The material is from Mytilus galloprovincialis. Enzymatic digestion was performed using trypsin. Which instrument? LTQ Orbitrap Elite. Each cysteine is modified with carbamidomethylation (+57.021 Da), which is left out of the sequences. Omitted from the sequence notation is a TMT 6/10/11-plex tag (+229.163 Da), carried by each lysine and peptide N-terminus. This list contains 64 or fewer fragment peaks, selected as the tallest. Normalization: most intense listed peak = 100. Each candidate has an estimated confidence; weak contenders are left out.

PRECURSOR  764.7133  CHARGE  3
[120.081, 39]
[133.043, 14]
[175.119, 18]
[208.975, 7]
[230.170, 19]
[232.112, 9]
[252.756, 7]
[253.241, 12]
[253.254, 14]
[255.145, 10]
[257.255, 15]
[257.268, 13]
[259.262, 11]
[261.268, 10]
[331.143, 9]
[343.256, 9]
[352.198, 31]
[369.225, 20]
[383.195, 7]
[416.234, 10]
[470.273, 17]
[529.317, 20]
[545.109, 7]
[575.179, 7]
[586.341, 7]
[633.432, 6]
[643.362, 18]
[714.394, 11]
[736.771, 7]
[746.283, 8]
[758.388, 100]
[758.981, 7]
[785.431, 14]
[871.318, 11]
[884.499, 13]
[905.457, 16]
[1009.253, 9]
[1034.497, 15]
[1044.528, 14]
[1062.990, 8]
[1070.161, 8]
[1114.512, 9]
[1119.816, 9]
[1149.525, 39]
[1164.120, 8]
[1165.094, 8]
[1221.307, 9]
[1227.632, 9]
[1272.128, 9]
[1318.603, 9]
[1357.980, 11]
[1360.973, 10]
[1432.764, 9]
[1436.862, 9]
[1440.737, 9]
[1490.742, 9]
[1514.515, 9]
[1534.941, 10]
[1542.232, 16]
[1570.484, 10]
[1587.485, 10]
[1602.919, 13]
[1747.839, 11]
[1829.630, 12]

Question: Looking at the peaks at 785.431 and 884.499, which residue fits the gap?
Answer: A difference of 99.068 is observed; it matches valine (V), residue mass 99.068.

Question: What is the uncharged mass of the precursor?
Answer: In daltons, 2291.118, from (m/z − 1.00728) × 3.

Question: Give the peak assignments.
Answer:
175.119	y1
369.225	y3
470.273	y4
714.394	y6
785.431	y7
884.499	y8
1044.528	y9
416.234	b2
529.317	b3
586.341	b4
643.362	b5
758.388	b6
905.457	b7
1034.497	b8
1149.525	b9
255.145	y2-NH3
352.198	y3-NH3
331.143	int(CVA)
120.081	imm. F
133.043	imm. C(cam)
230.170	tag ion

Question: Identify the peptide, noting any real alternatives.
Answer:
1. GELGGDFEDVCVAMLTPPR (confidence 99%)

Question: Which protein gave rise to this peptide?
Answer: Annexin (MGAL_10B044679, A0A8B6DAC4), residues 57 to 75.

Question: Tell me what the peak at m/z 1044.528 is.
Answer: Assignment for m/z 1044.528: y9, i.e. the last 9 residues (CVAMLTPPR), charge 1+.

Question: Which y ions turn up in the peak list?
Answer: y1, y3, y4, y6, y7, y8 and y9.

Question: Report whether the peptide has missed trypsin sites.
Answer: None were missed.